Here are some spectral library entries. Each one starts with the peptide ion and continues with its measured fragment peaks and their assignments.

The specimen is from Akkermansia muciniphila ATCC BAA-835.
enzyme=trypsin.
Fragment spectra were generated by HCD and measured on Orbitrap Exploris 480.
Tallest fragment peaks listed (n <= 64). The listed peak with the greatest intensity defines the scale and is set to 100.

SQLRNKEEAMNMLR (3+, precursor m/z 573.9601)
102.055: 8 = Imm-E;
104.053: 7 = Imm-M;
105.066: 18;
110.071: 29;
120.081: 7;
129.102: 100;
130.050: 7;
136.076: 10;
147.076: 18;
147.113: 15;
175.119: 24 = y1;
185.165: 12;
186.124: 17;
216.098: 29 = b2;
226.156: 11;
228.171: 14;
244.165: 37;
262.103: 7;
288.138: 10;
306.161: 13;
359.211: 14;
419.200: 8;
419.730: 23 = b7-H2O^2;
428.735: 22 = b7^2;
481.266: 17;
493.259: 18 = b8^2;
512.334: 10 = internal LRNK;
514.781: 9;
518.273: 17;
525.776: 13;
533.289: 42 = y4;
556.287: 17;
564.784: 8;
565.284: 11;
567.962: 10 = p-H2O^3;
568.287: 25 = p-NH3^3;
599.330: 9 = b5;
616.345: 10;
630.270: 17;
664.328: 41 = y5;
689.447: 11;
717.365: 14;
718.365: 18;
727.417: 16 = b6;
735.363: 52 = y6;
744.384: 9 = y12-NH3^2;
752.889: 36 = y12^2;
770.426: 7;
788.451: 40;
799.413: 10;
822.428: 9;
842.440: 14;
856.456: 7 = b7;
864.406: 37 = y7;
886.444: 11;
903.486: 15;
919.491: 26;
937.461: 24;
960.533: 10;
961.526: 33;
993.440: 14 = y8;
994.459: 7;
1001.473: 15;
1050.548: 7
Confidence: 0.99

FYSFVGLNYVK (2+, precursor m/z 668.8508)
101.071: 6;
102.055: 7;
104.053: 6;
110.071: 15;
120.081: 100 = Imm-F;
129.102: 52 = y1-H2O;
136.076: 51 = Imm-Y;
141.102: 5;
143.118: 7;
147.112: 8 = y1;
157.133: 10;
159.092: 13;
171.113: 7;
173.128: 5;
175.119: 9;
183.149: 7;
199.107: 6;
207.112: 10;
217.136: 5;
235.109: 9;
240.135: 5;
251.150: 7;
283.144: 57 = a2;
311.139: 17 = b2;
380.160: 14 = b3-H2O;
398.171: 7 = b3;
409.244: 5 = y3;
415.722: 11;
499.266: 82;
523.290: 8 = y4;
524.296: 8;
533.286: 5;
541.323: 18;
547.290: 6;
558.801: 75;
563.296: 37;
584.317: 5;
598.831: 15;
612.830: 21;
618.358: 10;
631.351: 7;
637.381: 10;
647.849: 6;
651.305: 7;
654.413: 8;
655.853: 20;
661.338: 14;
685.290: 9;
692.817: 5;
693.399: 31 = y6;
733.386: 8;
792.465: 18 = y7;
798.384: 9;
830.437: 28;
897.991: 6;
906.438: 8;
939.533: 12 = y8;
951.459: 7;
997.534: 7;
1001.508: 7;
1001.994: 7;
1026.562: 40 = y9;
1058.543: 5;
1190.618: 5
Confidence: 0.99